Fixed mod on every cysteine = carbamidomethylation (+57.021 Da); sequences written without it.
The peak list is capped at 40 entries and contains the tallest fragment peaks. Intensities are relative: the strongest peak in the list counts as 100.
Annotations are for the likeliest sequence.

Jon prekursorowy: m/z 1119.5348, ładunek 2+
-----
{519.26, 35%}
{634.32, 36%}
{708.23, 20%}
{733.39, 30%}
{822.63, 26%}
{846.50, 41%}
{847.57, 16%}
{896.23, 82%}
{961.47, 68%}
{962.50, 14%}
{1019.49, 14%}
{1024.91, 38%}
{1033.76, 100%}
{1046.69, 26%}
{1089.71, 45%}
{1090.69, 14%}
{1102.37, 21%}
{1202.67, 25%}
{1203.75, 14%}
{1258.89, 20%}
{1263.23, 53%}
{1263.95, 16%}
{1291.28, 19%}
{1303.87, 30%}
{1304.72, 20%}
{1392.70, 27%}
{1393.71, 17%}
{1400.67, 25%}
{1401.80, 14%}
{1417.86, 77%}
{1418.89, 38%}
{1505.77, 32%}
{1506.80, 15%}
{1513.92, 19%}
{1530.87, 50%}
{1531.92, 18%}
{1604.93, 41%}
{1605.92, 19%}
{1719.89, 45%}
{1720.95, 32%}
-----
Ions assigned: 519.26 y4, 634.32 y5, 733.39 y6, 846.50 y7, 961.47 y8, 1089.71 y9, 1202.67 y10, 1303.87 y11, 1417.86 y12, 1530.87 y13, 822.63 y14²⁺, 896.23 y15²⁺, 1033.76 y17²⁺, 708.23 b6, 1392.70 b12, 1505.77 b13, 1604.93 b14, 1719.89 b15, 1046.69 b18²⁺, 1400.67 y12-NH3, 1019.49 b9-NH3, 847.57 y7+i, 962.50 y8+i, 1090.69 y9+i, 1203.75 y10+i, 1304.72 y11+i, 1393.71 b12+i, 1401.80 y12-NH3+i, 1418.89 y12+i, 1506.80 b13+i, 1531.92 y13+i, 1605.92 b14+i, 1720.95 b15+i
Candidate: GDCDFLLNTLKDIVDENEK
Confidence: 0.99
Alternative assignments: none
Mods: only the fixed ones
Monoisotopic mass: 2237.0522 Da
Error: +1.3 ppm
Bond coverage: 14 of 18
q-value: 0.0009
From protein: Phage protein (NWMN_0264, A0A0H3KDR8)
Protein positions: 279-297
Protein's organism: Staphylococcus aureus
Neutral mass: 2237.055 Da
Order taken from the database: G1-D2, C3-D4, E16-E18

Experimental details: Organism(s): Staphylococcus aureus subsp. aureus str. Newman. Sample conditions: strain: Newman; material: cells; medium: chemically defined medium without methionine; treatment: methionine addition after methionine deprivation; dose: 10 mM methionine. The protease used was trypsin. The fragment scans are low resolution (about ±0.5 m/z).